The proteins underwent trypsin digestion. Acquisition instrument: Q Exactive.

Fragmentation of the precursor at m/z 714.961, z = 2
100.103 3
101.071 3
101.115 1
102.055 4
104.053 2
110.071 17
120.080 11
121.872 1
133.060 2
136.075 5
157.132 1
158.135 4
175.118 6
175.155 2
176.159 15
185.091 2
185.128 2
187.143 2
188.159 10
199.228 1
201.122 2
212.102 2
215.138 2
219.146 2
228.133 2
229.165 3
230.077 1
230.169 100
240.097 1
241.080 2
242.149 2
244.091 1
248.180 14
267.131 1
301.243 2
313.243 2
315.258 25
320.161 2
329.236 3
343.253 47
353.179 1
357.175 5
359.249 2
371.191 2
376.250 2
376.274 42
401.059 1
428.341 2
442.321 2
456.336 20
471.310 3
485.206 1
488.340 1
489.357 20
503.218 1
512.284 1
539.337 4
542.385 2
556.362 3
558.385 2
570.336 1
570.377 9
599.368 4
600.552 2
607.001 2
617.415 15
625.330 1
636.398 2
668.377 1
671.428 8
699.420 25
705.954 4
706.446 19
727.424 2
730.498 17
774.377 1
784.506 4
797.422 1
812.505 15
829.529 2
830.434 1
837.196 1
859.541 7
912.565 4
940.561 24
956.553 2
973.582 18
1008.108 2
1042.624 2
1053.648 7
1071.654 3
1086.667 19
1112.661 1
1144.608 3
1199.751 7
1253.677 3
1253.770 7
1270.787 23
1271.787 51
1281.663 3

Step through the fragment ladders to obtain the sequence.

The 2+ precursor at m/z 714.961 corresponds to a neutral mass of 1427.907 Da.

y series, read from the C-terminus, starting from water plus a proton (19.018):
y1 376.274: +357.256 = K(+229.16)
y2 489.357: +113.083 = L/I
y3 617.415: +128.058 = Q
y4 730.498: +113.083 = L/I
y5 859.541: +129.043 = E
y6 973.582: +114.041 = N
y7 1086.667: +113.085 = L/I
Interval from the last y ion to the full peptide (MH+): 342.25 = L/I with the terminal +229.16

Stepping through the b ions from the N-terminus, beginning from a proton (1.007):
b1 343.253: +342.246 = L/I with the terminal +229.16
b2 456.336: +113.083 = L/I
b3 570.377: +114.041 = N
b4 699.420: +129.043 = E
b5 812.505: +113.085 = L/I
b6 940.561: +128.056 = Q
b7 1053.648: +113.087 = L/I
From the last b ion up to MH+ less water: 357.26 = K(+229.16)

matched_peptide = [TMT6plex]-LLNELQLK[TMT6plex]; calculated_mass = 1427.912 Da. Note that the steps do not separate L from I.

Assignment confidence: 99%
Ions assigned: immonium Q = 101.071, immonium E = 102.055, int LN = 228.133, tag ion = 230.169, int LQ = 242.149, int NE = 244.091, a1 = 315.258, b1 = 343.253, int ELQ-H2O = 353.179, int LNE = 357.175, y1-NH3 = 359.249, int ELQ = 371.191, y1 = 376.274, a2 = 428.341, b2 = 456.336, y2 = 489.357, a3 = 542.385, b3 = 570.377, y3 = 617.415, a4 = 671.428, b4 = 699.420, precursor-H2O 2+ = 705.954, precursor-NH3 2+ = 706.446, y4 = 730.498, a5 = 784.506, b5 = 812.505, y5 = 859.541, a6 = 912.565, b6 = 940.561, y6-NH3 = 956.553, y6 = 973.582, b7 = 1053.648, y7 = 1086.667